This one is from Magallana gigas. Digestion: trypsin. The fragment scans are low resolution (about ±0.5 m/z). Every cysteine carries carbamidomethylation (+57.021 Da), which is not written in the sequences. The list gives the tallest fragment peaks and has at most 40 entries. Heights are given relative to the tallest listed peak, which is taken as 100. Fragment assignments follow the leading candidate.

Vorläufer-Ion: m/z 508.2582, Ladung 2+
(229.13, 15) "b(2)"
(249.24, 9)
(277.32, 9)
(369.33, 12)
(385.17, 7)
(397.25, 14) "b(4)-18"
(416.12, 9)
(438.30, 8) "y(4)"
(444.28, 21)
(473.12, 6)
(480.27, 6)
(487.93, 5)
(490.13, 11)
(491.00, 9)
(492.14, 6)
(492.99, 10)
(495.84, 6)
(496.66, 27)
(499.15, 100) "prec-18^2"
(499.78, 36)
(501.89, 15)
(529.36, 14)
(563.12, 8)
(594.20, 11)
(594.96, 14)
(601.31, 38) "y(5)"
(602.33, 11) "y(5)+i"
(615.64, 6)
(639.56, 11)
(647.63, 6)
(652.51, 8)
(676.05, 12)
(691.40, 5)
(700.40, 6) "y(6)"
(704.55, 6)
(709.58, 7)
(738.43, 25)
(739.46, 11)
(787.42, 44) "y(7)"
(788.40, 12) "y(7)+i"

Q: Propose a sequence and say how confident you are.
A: LDSVYSFGK (confidence 99%)